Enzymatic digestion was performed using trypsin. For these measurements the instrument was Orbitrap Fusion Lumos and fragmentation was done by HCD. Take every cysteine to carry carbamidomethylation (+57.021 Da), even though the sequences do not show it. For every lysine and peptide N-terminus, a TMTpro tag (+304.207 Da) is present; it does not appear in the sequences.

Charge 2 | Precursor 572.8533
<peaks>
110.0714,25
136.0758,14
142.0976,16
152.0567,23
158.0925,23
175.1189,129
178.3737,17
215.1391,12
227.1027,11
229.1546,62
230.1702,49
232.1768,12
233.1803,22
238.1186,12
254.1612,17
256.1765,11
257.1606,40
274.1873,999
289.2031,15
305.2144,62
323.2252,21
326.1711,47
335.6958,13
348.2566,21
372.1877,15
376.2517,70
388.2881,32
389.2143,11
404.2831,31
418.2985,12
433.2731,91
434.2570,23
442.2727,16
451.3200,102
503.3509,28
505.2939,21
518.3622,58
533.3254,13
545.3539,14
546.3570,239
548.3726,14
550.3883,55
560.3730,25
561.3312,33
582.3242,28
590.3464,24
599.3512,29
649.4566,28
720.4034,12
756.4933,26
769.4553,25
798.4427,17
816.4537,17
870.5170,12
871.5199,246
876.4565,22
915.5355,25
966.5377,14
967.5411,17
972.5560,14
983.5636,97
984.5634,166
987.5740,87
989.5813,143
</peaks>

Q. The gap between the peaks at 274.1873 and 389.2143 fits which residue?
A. Delta = 115.0270; match: aspartate (D) (residue mass 115.0269).

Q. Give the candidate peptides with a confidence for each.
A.
* AGLPIDVR: confident, 99%

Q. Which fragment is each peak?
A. 158.0925 (y1-17), 175.1189 (y1), 256.1765 (y2-18), 257.1606 (y2-17), 274.1873 (y2), 305.2144 (whole tag), 326.1711 (internal-PID), 348.2566 (a1), 372.1877 (y3-17), 376.2517 (b1), 389.2143 (y3), 433.2731 (b2), 518.3622 (a3), 546.3570 (b3), 582.3242 (y5-17), 599.3512 (y5), 756.4933 (b5), 769.4553 (y7), 871.5199 (b6)

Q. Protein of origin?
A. Carboxypeptidase A1 (Cpa1, Q7TPZ8), residues 59 to 66.

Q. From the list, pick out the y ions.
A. y1, y2, y3, y5 and y7.